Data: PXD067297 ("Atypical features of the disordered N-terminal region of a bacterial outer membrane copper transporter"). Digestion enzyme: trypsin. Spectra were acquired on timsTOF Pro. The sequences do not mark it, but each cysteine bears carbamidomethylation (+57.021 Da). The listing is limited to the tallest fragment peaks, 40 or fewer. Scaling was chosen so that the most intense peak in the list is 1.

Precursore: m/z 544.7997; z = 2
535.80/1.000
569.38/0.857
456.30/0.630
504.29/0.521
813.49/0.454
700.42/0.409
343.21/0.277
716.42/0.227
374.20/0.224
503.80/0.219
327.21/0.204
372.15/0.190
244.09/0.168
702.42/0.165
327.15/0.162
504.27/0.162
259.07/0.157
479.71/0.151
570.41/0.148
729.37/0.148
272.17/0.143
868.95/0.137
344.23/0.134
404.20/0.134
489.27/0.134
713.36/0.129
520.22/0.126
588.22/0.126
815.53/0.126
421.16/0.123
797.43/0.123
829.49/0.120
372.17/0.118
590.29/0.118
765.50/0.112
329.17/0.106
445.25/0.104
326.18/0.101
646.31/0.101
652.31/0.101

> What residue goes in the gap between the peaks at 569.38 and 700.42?
The difference is 131.04, which corresponds to methionine (M), residue mass 131.04.

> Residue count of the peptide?
The peptide is 9 residues long.

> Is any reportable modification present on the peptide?
Yes: oxidation on M2.

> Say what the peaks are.
y2 +PR 272.17, y3 +A 343.21, y4 +L 456.30, y5 +I 569.38, y6 +M 700.42, y7 +I 813.49, b4 520.22, y3-NH3 326.18, b2-NH3 259.07, b3-NH3 372.17, b6-NH3 729.37, prec-H2O++ 535.80

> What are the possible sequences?
QM[+15.9949]IMILAPR
Confidence: strong

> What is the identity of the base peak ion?
Ion prec-H2O++ is the peak at m/z 535.80: the whole peptide after loss of water.

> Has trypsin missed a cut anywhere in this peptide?
Missed cleavages: none.

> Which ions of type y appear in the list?
y2, y3, y4, y5, y6 and y7.

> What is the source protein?
Translation initiation factor IF-3 (infC, B8H312), residues 165 to 173.